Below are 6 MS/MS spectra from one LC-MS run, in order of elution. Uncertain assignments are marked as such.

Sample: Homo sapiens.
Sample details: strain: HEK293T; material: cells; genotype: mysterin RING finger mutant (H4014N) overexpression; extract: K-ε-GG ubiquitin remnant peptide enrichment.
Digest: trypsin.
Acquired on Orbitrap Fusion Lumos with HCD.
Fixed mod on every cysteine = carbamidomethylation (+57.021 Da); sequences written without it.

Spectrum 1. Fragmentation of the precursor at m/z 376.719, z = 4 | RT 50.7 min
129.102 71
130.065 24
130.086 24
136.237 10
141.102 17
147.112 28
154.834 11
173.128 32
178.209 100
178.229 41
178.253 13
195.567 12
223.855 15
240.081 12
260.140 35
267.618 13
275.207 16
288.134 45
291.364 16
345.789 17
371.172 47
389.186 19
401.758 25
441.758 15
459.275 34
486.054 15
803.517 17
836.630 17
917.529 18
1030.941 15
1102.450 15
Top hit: TWTVVDAK[GG]TLKK, 95%
Explained intensity: 46%
Bond coverage: 6 of 11
From protein: X-ray repair cross-complementing protein 5 (XRCC5, P13010)
Observed mass: 1502.847 Da
Residues the ladder does not order: T1-W2, A7-L10
Fragment annotation: 129.102: y1-H2O, 130.086: y1-NH3, 147.112: y1, 260.140: a2, 275.207: y2, 288.134: b2, 371.172: b3-H2O, 389.186: b3, 401.758: y6^2, 459.275: y7^2, 917.529: y7

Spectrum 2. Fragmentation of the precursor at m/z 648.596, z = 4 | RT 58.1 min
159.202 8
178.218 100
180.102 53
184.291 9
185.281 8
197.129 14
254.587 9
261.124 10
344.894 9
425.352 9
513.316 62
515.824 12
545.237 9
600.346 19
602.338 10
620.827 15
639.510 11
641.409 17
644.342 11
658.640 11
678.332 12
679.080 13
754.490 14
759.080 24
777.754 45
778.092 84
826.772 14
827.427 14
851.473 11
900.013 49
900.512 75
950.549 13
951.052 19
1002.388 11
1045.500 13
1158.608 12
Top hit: IM[Oxidation]GPNYTPGK[GG]KEDLYLKPIQR, 50% / IM[Oxidation]GPNYTPGKK[GG]EDLYLKPIQR, 35%
These differ only in where the modification sits.
From protein: Elongation factor 2 (EEF2, P13639)
Observed mass: 2590.355 Da
Fragment annotation, taking the likeliest candidate: 197.129: b2-CH4SO, 261.124: b2, 513.316: y4, 515.824: y8^2, 600.346: y14^3, 641.409: y5, 644.342: parent-NH3^4, 754.490: y6, 777.754: y19^3, 778.092: y19^3 isotope, 826.772: y20^3, 851.473: y13^2, 900.013: y14^2, 900.512: y14^2 isotope, 950.549: y15^2, 951.052: y15^2 isotope

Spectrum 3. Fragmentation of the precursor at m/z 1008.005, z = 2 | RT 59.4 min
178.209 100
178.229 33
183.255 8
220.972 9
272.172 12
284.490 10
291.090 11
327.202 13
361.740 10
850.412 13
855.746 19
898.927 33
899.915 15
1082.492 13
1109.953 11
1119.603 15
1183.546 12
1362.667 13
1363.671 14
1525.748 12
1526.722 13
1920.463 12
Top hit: INVYYNEATGNK[GG]YVPR, 90%
Explained intensity: 20%
Bond coverage: 5 of 15
From protein: Tubulin beta-2B chain (TUBB2B, Q9BVA1)
Observed mass: 2013.995 Da
Residues the ladder does not order: I1-V3, N6-E7, A8-V14, P15-R16
Fragment annotation: 272.172: y2, 327.202: b3, 1119.603: y9, 1362.667: y11, 1363.671: y11 isotope, 1525.748: y12

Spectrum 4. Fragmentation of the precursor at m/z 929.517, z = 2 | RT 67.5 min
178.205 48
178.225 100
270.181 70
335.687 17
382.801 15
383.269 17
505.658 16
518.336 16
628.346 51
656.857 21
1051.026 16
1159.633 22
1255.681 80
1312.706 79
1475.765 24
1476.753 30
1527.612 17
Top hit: GVLLYGPPGCGK[GG]TLIAK, 50% / GVLLYGPPGCGKTLIAK[GG], 35%
These differ only in where the modification sits.
From protein: Outer mitochondrial transmembrane helix translocase (ATAD1, Q8NBU5)
Observed mass: 1857.019 Da
Fragment annotation, taking the likeliest candidate: 270.181: b3, 383.269: b4, 628.346: y11^2, 656.857: y12^2, 1255.681: y11, 1312.706: y12, 1475.765: y13

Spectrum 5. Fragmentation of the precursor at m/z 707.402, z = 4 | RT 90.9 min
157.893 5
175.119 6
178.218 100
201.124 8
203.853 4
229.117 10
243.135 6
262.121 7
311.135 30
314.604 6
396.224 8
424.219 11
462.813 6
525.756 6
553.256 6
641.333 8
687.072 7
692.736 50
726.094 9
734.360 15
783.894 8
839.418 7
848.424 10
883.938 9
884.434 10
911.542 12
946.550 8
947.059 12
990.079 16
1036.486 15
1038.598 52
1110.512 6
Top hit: [Gln->pyro-Glu]-QAQIEVVPSASALIIKALK[GG]EPPRDR, 50% / [Gln->pyro-Glu]-QAQIEVVPSASALIIK[GG]ALKEPPRDR, 40%
These differ only in where the modification sits.
From protein: Large ribosomal subunit protein uL11 (RPL12, P30050)
Observed mass: 2825.579 Da
Fragment annotation, taking the likeliest candidate: 175.119: y1, 201.124: int EV-CO, 229.117: int EV, 243.135: int IE, 311.135: b3, 396.224: a4, 424.219: b4, 553.256: b5, 692.736: y18^3, 946.550: y16^2, 947.059: y16^2 isotope, 990.079: y17^2, 1038.598: y18^2

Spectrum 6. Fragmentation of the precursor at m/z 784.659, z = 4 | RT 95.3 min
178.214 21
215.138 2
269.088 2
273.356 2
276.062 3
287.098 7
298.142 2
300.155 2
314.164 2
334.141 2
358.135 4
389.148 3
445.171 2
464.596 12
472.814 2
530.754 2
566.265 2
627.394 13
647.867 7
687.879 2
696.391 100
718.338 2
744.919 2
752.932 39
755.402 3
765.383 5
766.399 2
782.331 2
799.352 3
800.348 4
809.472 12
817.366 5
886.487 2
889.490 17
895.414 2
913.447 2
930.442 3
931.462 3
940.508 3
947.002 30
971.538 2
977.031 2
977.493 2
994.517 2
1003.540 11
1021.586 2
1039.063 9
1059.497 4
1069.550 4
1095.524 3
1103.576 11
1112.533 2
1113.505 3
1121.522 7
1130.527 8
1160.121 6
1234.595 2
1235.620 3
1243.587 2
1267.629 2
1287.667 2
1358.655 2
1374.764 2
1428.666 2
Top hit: DGNASGTTLLEALDCILPPTRPTDK[GG]PLR, 99%
Explained intensity: 78%
Bond coverage: 15 of 27
Observed mass: 3134.607 Da
Residues the ladder does not order: D1-N3, G6-L9, P19-R21, P22-D24, K25-R28
Fragment annotation: 215.138: int TL, 269.088: b3-H2O, 276.062: int DC, 287.098: b3, 300.155: int ALD, 358.135: b4, 389.148: int LDC, 445.171: b5, 464.596: y11^3, 627.394: y4, 647.867: y10^2, 687.879: y11-NH3^2, 696.391: y11^2, 752.932: y12^2, 799.352: b9-H2O, 800.348: b9-NH3, 809.472: y13^2, 817.366: b9, 889.490: y14^2, 930.442: b10, 940.508: y7, 947.002: y15^2, 1003.540: y16^2, 1039.063: y17^2, 1059.497: b11, 1103.576: y18^2, 1112.533: b12-H2O, 1113.505: b12-NH3, 1130.527: b12, 1160.121: y19^2, 1358.655: b14, 1374.764: y11-NH3